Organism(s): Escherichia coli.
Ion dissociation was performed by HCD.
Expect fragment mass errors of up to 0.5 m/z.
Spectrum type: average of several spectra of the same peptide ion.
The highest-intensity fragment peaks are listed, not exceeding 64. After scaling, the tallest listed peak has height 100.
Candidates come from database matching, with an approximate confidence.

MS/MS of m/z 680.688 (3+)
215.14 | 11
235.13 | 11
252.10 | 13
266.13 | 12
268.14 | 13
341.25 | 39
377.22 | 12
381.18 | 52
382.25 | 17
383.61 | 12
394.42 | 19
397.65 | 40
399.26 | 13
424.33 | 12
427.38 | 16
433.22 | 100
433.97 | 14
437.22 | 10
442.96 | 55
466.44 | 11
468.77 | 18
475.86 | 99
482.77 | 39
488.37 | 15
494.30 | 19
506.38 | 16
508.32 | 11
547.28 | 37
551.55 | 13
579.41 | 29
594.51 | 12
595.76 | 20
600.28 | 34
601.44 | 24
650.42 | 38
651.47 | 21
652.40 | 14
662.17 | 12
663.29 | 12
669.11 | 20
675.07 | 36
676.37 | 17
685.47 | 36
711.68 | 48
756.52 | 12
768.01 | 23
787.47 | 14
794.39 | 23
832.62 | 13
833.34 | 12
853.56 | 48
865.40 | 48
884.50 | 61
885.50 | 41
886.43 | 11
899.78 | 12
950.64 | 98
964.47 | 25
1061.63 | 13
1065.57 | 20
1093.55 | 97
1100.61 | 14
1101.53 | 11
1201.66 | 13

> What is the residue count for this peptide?
It contains 18 residues.

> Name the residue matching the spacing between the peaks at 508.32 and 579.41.
A difference of 71.09 is observed; it matches alanine (A), residue mass 71.04.

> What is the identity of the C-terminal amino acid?
That is arginine (R).

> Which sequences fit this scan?
#1 EL(+6.02)KELGYTSEPHAAVAYR [near certain]

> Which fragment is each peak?
508.32 -> y4, 579.41 -> y5, 650.42 -> y6, 787.47 -> y7, 394.42 -> y7^2, 884.50 -> y8, 442.96 -> y8^2, 1100.61 -> y10, 1201.66 -> y11, 711.68 -> y13^2, 768.01 -> y14^2, 832.62 -> y15^2, 377.22 -> b3, 506.38 -> b4, 676.37 -> b6, 488.37 -> b4-H2O or b13^3, 675.07 -> prec-H2O^3, 651.47 -> y6 M+1, 885.50 -> y8 M+1, 1101.53 -> y10 M+1

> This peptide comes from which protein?
Threonine synthase (thrC, P00934), residues 342 to 359.

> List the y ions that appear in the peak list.
y4, y5, y6, y7, y8, y10, y11, y13, y14 and y15.

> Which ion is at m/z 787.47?
m/z 787.47: y7, the last 7 residues (HAAVAYR), charge 1+.